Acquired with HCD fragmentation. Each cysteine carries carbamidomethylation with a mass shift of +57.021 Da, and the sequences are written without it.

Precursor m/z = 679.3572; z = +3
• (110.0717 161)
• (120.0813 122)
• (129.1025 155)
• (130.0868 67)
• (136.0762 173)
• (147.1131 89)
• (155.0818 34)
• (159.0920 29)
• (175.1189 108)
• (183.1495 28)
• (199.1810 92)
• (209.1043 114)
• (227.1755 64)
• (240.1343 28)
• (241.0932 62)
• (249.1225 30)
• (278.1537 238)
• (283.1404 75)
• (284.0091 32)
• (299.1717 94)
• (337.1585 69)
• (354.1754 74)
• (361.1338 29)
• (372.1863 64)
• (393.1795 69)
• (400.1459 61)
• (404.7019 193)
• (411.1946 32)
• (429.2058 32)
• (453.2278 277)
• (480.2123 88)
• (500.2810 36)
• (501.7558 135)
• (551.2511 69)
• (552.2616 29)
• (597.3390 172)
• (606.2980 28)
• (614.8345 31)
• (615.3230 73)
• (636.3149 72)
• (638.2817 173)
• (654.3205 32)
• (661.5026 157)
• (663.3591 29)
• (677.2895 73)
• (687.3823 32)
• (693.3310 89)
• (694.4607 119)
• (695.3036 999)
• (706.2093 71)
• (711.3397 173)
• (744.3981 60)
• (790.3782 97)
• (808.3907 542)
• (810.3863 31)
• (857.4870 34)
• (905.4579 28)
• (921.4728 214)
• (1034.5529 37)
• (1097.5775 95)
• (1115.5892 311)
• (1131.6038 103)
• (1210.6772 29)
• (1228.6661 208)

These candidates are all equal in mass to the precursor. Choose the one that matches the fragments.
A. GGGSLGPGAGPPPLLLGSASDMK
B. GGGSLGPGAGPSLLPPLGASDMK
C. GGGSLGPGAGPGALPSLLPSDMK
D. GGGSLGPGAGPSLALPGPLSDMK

A - GGGSLGPGAGPPPLLLGSASDMK.

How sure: almost certain
Peak assignments: 129.10: y1-H2O, 130.09: y1-NH3, 147.11: y1, 155.08: internal-GP, 199.18: internal-LL-CO, 227.18: internal-LL, 241.09: b4-H2O, 278.15: y2, 283.14: internal-GPGA, 354.18: b5-H2O, 361.13: internal-SASD, 372.19: b5, 393.18: y3, 404.70: y8++, 411.19: b6-H2O, 429.21: b6, 480.21: y4, 551.25: y5, 614.83: y12++, 636.31: b9-H2O, 638.28: y6, 654.32: b9, 663.36: y13++, 677.29: y7-H2O, 693.33: b10-H2O, 695.30: y7, 711.34: b10, 790.38: b11-H2O, 808.39: b11, 905.46: b12, 921.47: y9, 1034.55: y10, 1097.58: b14-H2O, 1115.59: b14, 1131.60: y11, 1228.67: b15